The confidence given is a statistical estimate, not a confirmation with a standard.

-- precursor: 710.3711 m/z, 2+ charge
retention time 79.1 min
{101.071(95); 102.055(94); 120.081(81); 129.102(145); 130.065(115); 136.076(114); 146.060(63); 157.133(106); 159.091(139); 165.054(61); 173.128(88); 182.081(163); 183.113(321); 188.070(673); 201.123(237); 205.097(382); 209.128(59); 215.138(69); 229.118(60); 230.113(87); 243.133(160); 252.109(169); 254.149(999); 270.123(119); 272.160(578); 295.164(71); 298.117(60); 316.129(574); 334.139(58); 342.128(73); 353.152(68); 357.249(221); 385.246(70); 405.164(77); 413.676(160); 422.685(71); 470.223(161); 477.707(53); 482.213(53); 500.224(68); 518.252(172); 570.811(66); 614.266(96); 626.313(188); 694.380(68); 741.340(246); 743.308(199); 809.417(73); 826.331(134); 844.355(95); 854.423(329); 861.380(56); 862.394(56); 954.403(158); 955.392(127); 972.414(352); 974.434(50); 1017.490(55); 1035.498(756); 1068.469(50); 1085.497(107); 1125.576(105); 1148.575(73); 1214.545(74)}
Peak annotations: 102.055 = Imm-E, 136.076 = Imm-Y, 173.128 = a2, 182.081 = y1, 183.113 = b2-H2O, 201.123 = b2, 254.149 = b3-H2O, 272.160 = b3, 295.164 = y2, 342.128 = internal PED, 357.249 = a4, 385.246 = b4, 470.223 = internal PEDK, 518.252 = y9++, 626.313 = internal PEDKGV, 694.380 = y6, 1017.490 = y9-H2O, 1035.498 = y9, 1125.576 = b11, 1148.575 = y10
Likeliest peptide: ISALPEDKGVDLY
Match probability: 99%
Modified residues: none; Calculated mass: 1418.7293 Da; Error: -1.2 ppm; Share of listed intensity explained: 43%; Cleavages seen: 6 of 12; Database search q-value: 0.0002; From protein: EKC/KEOPS complex subunit TP53RK (TP53RK, Q96S44); Residues: 189-201; Precursor neutral mass: 1418.728 Da

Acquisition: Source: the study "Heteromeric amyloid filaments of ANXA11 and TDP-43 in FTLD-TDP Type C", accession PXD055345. Sampled organism(s): Homo sapiens. Sample conditions: material: prefrontal cortex, sarkosyl-insoluble filament extract; clinical group: FTLD-TDP type C; extract: sarkosyl-insoluble, chymotrypsin digest; fraction: 2. Protease used: chymotrypsin. The instrument in this experiment was Q Exactive Plus; ions were fragmented by HCD.